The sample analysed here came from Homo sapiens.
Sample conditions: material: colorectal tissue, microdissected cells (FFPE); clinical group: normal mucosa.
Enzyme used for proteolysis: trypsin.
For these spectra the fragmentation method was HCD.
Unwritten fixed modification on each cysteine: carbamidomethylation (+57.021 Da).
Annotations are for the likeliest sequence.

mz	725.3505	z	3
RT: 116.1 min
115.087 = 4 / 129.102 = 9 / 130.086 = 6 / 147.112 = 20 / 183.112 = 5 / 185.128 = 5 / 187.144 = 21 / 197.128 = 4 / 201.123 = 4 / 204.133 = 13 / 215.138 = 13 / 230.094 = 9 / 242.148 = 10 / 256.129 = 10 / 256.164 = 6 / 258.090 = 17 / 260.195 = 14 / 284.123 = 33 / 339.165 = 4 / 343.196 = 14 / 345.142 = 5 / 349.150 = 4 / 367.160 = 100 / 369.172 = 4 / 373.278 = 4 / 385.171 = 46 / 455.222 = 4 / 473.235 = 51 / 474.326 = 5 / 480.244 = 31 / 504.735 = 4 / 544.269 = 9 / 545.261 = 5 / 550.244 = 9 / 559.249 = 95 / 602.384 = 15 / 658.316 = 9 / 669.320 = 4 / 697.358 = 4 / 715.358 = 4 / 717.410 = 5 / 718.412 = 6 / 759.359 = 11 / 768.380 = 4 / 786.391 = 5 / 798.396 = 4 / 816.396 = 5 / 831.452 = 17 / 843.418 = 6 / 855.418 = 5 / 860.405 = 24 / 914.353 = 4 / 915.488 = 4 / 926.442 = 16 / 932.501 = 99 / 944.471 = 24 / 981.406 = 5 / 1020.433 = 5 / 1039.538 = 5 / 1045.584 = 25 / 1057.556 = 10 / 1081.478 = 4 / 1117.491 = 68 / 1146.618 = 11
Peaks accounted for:
* 129.102 = y1-H2O
* 130.086 = y1-NH3
* 147.112 = y1
* 185.128 = AL internal
* 187.144 = LT-CO internal
* 197.128 = LT-H2O internal
* 204.133 = y2
* 215.138 = LT internal
* 230.094 = PC-CO internal
* 242.148 = b3
* 258.090 = PC internal
* 343.196 = b4
* 345.142 = GGTE internal
* 473.235 = y5
* 544.269 = y6
* 550.244 = y11-H2O++
* 559.249 = y11++
* 658.316 = y7
* 669.320 = b8-H2O
* 759.359 = y8
* 768.380 = b9-H2O
* 786.391 = b9
* 855.418 = b10-H2O
* 860.405 = y9
* 926.442 = b11-H2O
* 944.471 = b11
* 1020.433 = y10
* 1039.538 = b12-H2O
* 1057.556 = b12
* 1117.491 = y11
First choice: GALTGGTEVSALPCTTNAPGN[Deamidated]GK, high
Modified residues: deamidation on N21
Elemental formula: C89H148N26O35S
Calculated monoisotopic mass: 2173.0321 Da
Mass error: -1.1 ppm
Explained intensity: 50%
Bond coverage: 13 of 22
Observed mass: 2173.030 Da